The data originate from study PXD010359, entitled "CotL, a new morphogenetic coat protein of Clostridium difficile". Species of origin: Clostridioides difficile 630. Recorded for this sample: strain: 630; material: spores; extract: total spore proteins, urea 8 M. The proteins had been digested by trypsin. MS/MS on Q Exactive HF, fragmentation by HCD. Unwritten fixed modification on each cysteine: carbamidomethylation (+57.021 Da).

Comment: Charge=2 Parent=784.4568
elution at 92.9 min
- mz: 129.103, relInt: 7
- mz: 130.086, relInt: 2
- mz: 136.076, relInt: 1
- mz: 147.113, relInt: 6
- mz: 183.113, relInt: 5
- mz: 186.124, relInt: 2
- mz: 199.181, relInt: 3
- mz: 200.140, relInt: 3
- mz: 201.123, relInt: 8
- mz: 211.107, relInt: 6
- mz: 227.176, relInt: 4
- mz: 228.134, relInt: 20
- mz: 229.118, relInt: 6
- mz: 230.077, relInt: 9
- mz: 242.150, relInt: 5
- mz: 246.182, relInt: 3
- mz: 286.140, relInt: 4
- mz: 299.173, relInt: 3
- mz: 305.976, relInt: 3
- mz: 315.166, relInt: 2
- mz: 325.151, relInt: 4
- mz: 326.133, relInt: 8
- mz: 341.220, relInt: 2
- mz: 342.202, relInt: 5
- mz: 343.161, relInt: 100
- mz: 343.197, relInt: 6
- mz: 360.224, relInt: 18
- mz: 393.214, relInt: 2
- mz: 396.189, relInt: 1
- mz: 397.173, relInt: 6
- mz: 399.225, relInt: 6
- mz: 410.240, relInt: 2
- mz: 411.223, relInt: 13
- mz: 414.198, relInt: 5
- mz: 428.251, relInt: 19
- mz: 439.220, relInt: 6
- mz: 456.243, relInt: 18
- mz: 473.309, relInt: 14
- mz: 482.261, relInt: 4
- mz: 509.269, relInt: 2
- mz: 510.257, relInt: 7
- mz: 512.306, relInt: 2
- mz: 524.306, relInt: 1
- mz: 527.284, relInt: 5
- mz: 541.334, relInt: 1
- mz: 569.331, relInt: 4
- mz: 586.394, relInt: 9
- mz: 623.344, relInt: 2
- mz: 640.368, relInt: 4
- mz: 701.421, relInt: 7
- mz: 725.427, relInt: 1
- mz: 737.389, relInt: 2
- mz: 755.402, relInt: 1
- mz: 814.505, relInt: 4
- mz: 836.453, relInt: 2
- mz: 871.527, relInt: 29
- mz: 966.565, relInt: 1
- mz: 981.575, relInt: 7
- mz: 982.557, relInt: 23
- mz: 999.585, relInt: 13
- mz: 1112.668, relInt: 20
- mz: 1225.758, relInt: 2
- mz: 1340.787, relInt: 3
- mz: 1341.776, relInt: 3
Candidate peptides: {"LNDIIQGLDIINVK": "99%"}
Calculated mass: 1566.8981 Da
Error: +0.6 ppm
Explained intensity: 86%
Bond coverage: 12 of 13
Source protein: UDP-N-acetylmuramoyl-L-alanyl-D-glutamate--2,6-diaminopimelate ligase (murE, Q182Z8)
Position in protein: 3-16
Ions assigned: y1-H2O at 129.103 | y1-NH3 at 130.086 | y1 at 147.113 | int(II-CO) at 199.181 | a2 at 200.140 | int(DI-CO) at 201.123 | b2-NH3 at 211.107 | int(II) at 227.176 | b2 at 228.134 | int(DI) at 229.118 | int(ND) at 230.077 | int(IQ) at 242.150 | y2 at 246.182 | int(GLD) at 286.140 | int(IQG) at 299.173 | a3 at 315.166 | b3-H2O at 325.151 | b3-NH3 at 326.133 | int(IIN) at 341.220 | int(DII) at 342.202 | b3 at 343.161 | y3-NH3 at 343.197 | y3 at 360.224 | int(GLDI) at 399.225 | int(QGLD) at 414.198 | a4 at 428.251 | b4-NH3 at 439.220 | b4 at 456.243 | y4 at 473.309 | a5 at 541.334 | b5 at 569.331 | y5 at 586.394 | y6 at 701.421 | b7-NH3 at 737.389 | y7 at 814.505 | y8 at 871.527 | y9-H2O at 981.575 | y9-NH3 at 982.557 | y9 at 999.585 | y10 at 1112.668 | y11 at 1225.758 | y12 at 1340.787